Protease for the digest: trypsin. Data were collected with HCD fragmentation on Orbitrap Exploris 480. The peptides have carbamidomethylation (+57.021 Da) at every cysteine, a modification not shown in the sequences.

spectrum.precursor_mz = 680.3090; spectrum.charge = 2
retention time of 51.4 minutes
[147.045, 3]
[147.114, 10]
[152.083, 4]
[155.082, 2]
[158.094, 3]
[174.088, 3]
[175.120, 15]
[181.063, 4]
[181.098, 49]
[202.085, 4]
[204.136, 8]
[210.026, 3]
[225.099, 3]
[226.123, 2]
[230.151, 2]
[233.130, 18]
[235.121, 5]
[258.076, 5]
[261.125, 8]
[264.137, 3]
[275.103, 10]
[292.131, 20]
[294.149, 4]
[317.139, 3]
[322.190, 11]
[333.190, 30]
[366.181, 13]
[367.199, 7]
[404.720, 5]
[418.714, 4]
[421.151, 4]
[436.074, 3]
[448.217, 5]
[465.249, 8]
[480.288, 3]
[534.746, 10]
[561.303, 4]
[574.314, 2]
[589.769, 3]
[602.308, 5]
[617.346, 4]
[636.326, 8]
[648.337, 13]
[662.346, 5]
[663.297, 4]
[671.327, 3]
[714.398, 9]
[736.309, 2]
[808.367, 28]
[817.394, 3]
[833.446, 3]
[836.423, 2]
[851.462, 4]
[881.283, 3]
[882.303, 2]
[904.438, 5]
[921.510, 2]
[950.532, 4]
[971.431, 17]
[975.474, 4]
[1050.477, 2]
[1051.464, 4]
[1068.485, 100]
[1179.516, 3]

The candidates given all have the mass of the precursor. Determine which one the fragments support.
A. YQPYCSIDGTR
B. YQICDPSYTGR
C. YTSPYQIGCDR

A
Count of matched b and y ions: 10 for A, 5 for B and 1 for C.

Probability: 99%
Assigned peaks:
| m/z | ion |
|---|---|
| 175.120 | y1 |
| 333.190 | y3 |
| 448.217 | y4 |
| 561.303 | y5 |
| 648.337 | y6 |
| 808.367 | y7 |
| 971.431 | y8 |
| 1068.485 | y9 |
| 534.746 | y9 2+ |
| 292.131 | b2 |
| 158.094 | y1-NH3 |
| 1050.477 | y9-H2O |
| 1051.464 | y9-NH3 |
| 1179.516 | y10-NH3 |
| 589.769 | y10-H2O 2+ |
| 275.103 | b2-NH3 |
| 264.137 | a2 |
| 233.130 | int PY-CO |
| 261.125 | int PY |